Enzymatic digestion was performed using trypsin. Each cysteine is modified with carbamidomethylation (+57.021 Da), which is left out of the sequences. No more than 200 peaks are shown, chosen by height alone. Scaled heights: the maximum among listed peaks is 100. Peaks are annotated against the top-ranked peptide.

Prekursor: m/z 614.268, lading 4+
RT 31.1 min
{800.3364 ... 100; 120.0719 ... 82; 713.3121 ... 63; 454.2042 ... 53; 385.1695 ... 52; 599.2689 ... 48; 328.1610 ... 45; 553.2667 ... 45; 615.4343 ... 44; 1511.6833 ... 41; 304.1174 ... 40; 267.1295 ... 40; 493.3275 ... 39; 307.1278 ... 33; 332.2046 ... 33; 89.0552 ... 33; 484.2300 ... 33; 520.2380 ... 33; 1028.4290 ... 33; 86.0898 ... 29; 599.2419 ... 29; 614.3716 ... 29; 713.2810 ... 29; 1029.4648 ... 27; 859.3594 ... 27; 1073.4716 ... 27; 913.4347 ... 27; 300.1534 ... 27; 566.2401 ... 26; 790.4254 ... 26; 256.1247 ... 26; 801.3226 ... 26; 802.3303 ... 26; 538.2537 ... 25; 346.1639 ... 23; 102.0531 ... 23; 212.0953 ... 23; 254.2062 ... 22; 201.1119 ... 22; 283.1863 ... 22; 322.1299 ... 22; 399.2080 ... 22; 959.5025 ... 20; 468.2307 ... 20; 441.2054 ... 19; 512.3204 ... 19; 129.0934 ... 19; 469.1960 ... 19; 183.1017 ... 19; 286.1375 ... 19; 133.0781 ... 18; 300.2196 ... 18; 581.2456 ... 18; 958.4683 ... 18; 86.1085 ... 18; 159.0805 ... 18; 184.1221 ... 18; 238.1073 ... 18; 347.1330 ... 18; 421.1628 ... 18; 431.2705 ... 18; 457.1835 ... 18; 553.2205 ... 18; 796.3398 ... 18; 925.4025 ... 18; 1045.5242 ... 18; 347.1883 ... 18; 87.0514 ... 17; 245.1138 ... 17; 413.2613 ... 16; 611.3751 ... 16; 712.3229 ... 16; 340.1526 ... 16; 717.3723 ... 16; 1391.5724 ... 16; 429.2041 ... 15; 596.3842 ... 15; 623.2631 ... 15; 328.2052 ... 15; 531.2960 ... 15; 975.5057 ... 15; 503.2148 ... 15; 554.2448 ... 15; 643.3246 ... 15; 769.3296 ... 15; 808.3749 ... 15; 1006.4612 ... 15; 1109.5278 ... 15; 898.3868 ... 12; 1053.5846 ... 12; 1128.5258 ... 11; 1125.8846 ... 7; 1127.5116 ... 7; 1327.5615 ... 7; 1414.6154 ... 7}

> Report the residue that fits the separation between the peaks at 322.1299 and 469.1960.
A residue mass of 147.0684, that of phenylalanine (F), matches the observed gap of 147.0661.

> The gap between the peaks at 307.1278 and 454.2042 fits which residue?
It works out to 147.0764, which fits phenylalanine (F) (residue mass 147.0684).

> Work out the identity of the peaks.
- 307.1278: y2 +CK
- 454.2042: y3 +F
- 553.2667: y4 +V
- 800.3364: y6 +SC
- 913.4347: y7 +I
- 1028.4290: y8 +D
- 1414.6154: y12
- 1511.6833: y13 +P
- 322.1299: b3 +SSF
- 469.1960: b4 +F
- 566.2401: b5 +P
- 713.3121: b6 +F
- 1127.5116: b10
- 1327.5615: b12 +AE
- 304.1174: b3-H2O
- 796.3398: b7-H2O
- 925.4025: b8-H2O
- 1109.5278: b10-H2O
- 441.2054: a4
- 538.2537: a5
- 256.1247: internal PSA
- 300.1534: internal AEV
- 347.1330: internal SCV
- 385.1695: internal EPSA
- 484.2300: internal PSAEV
- 102.0531: E immonium

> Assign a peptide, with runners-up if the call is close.
SSFFPFTEPSAEVDISCVFCK
Reliability: 99%

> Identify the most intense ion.
That peak, m/z 800.3364, is y6: the last 6 residues (SCVFCK), charge 1+.

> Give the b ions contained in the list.
b3, b4, b5, b6, b10 and b12.